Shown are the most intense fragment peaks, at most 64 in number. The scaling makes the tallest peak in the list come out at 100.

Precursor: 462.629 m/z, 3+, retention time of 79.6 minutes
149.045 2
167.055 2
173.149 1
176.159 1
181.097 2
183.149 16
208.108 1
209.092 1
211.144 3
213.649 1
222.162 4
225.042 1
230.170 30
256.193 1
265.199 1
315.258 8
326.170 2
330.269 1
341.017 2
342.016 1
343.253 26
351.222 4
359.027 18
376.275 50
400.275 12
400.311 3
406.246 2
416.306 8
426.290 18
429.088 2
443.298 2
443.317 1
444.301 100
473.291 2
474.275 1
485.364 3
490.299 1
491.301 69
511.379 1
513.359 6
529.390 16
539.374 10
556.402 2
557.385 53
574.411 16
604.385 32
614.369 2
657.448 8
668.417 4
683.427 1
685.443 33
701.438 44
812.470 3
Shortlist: {"(+229.16)-LTIQPLDK(+229.16)": "99%"}
Chemical formula: C58[13C]8H114N12[15N]2O17
Monoisotopic mass: 1384.8695 Da
Intensity explained: 85%
Bond coverage: 7 of 7
Protein's organism: Drosophila melanogaster
Assignments: 444.301: b2, 491.301: y2, 557.385: b3, 376.275: y1, 701.438: y4, 685.443: b4, 604.385: y3, 230.170: cleaved tag, 343.253: b1, 426.290: b2-H2O, 183.149: int PL-CO, 529.390: a3, 539.374: b3-H2O, 315.258: a1, 657.448: a4, 416.306: a2, 351.222: y4++, 668.417: b4-NH3, 211.144: int PL, 812.470: y5-NH3, 326.170: int PLD, 406.246: y5-H2O++, 473.291: y2-H2O, 474.275: y2-NH3, 683.427: y4-H2O

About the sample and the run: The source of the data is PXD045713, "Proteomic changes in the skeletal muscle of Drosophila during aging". Organism(s): Drosophila melanogaster. For digestion, trypsin was used. Spectra were acquired by HCD fragmentation; the instrument was Orbitrap Fusion.